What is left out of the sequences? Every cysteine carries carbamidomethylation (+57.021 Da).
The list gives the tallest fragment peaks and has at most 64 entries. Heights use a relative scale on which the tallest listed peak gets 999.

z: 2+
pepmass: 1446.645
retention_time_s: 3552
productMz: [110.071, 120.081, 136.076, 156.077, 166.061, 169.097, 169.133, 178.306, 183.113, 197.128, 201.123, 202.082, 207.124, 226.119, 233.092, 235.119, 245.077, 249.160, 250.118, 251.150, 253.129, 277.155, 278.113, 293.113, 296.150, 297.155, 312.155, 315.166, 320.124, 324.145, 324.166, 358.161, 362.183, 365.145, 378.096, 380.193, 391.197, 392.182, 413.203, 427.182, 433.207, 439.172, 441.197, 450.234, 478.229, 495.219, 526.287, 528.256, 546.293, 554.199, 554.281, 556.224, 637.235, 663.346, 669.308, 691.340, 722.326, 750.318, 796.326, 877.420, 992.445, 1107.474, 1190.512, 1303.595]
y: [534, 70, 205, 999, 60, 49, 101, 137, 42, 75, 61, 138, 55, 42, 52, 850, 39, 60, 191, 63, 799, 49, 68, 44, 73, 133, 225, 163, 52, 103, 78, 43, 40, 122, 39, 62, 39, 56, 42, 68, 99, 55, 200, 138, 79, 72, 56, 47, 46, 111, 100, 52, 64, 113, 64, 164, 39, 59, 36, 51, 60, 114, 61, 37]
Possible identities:
  LSNYLDPVDELHWDDM(ox)IYEGFAPH (0.45)
Precursor neutral mass: 2891.275 Da
Assigned peaks: [(156.08, "y1"), (253.13, "y2"), (324.17, "y3"), (528.26, "y5"), (201.12, "b2"), (315.17, "b3"), (478.23, "b4"), (235.12, "y2-H2O"), (183.11, "b2-H2O"), (297.16, "b3-H2O"), (450.23, "a4"), (312.16, "internal DPV"), (358.16, "internal DEL"), (362.18, "internal ELH-H2O"), (365.15, "internal SNY"), (378.10, "internal DDM(ox)"), (380.19, "internal ELH"), (391.20, "internal NYL"), (392.18, "internal YLD"), (427.18, "internal DPVD"), (439.17, "internal HWD"), (441.20, "internal PVDE"), (495.22, "internal DELH"), (554.20, "internal HWDD"), (554.28, "internal PVDEL"), (691.34, "internal PVDELH"), (110.07, "immonium H"), (120.08, "immonium F"), (136.08, "immonium Y")]

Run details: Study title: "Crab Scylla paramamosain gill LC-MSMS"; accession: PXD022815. The sample is from Scylla paramamosain. The enzyme used for digestion was trypsin. Instrument = Orbitrap Fusion Lumos; fragmentation = HCD.